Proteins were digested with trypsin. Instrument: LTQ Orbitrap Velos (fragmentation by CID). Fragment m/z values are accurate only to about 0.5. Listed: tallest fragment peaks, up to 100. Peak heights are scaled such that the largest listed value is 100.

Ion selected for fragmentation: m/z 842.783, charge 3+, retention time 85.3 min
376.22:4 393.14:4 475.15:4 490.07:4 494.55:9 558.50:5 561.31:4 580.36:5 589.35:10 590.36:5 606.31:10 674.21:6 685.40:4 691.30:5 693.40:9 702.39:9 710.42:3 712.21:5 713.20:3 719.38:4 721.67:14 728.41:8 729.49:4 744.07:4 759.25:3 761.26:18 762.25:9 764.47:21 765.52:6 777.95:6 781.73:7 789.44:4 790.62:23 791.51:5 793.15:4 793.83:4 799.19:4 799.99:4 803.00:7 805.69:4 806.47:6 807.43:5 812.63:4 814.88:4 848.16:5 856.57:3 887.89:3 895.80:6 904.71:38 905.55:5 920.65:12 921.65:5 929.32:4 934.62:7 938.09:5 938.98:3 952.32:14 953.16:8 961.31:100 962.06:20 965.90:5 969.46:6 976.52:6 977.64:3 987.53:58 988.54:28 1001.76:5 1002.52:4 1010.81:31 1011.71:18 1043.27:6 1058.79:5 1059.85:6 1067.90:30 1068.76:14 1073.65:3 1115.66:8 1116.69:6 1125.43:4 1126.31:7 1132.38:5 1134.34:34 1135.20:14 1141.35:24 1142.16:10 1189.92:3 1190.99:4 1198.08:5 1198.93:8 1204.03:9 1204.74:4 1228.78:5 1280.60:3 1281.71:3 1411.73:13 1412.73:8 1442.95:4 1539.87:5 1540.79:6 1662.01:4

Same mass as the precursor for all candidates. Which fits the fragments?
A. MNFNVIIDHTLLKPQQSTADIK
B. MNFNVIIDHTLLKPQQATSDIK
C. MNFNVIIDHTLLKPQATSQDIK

Answer: C

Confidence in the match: secure, 99%
Fragment matches: 987.53 (y9), 494.55 (y9^2+), 1115.66 (y10), 1228.78 (y11), 1442.95 (y13), 721.67 (y13^2+), 790.62 (y14^2+), 848.16 (y15^2+), 904.71 (y16^2+), 961.31 (y17^2+), 1010.81 (y18^2+), 1067.90 (y19^2+), 1141.35 (y20^2+), 393.14 (b3), 606.31 (b5), 719.38 (b6), 1411.73 (b12), 1539.87 (b13), 1134.34 (b20^2+), 952.32 (y17-H2O^2+), 702.39 (b6-NH3), 589.35 (b5-NH3 or b15^3+), 761.26 (y20^3+ or b13-H2O^2+), 988.54 (y9 13C), 1116.69 (y10 13C), 1412.73 (b12 13C), 1540.79 (b13 13C)